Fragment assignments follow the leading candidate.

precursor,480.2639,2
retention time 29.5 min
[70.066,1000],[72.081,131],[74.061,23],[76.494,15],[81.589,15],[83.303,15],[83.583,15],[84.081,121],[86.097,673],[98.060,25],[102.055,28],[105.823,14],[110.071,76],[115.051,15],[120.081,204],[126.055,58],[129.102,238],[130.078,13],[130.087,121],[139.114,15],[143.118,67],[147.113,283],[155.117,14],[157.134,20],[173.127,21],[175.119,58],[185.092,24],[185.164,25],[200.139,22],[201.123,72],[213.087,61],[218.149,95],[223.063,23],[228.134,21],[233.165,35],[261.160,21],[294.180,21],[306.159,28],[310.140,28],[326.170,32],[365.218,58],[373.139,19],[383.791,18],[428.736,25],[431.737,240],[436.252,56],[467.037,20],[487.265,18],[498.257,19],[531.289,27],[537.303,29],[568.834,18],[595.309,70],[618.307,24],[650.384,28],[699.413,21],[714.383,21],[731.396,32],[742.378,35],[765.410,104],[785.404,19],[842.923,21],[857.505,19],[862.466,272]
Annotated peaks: P immonium = 70.066 | T immonium = 74.061 | K-NH3 immonium = 84.081 | L/I immonium = 86.097 | F immonium = 120.081 | y1-H2O = 129.102 | y1-NH3 = 130.087 | y1 = 147.113 | internal-PD-CO = 185.092 | y2-H2O = 200.139 | y2-NH3 = 201.123 | internal-PD = 213.087 | y2 = 218.149 | b3 = 310.140 | internal-PDL = 326.170 | y3 = 365.218 | y8++ = 431.737 | y4 = 436.252 | internal-PDLTA = 498.257 | y5 = 537.303 | b6 = 595.309 | y6 = 650.384 | a7 = 714.383 | b7 = 742.378 | y7 = 765.410 | y8 = 862.466
Candidates: {"PPDLTAFAK": 0.99}
Chemical formula: C45H70N10O13 | Error: +0.9 ppm | Bonds covered: 8 of 8 | Taxon: Homo sapiens | Neutral mass: 958.513 Da

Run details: The sample comes from Homo sapiens. Conditions of this sample: run type: fraction series; strain: MHCC97H; material: cells; health: hepatocellular carcinoma; method: Q Exactive, data-dependent LC-MS/MS; fraction: fraction 18. Fragmented using HCD.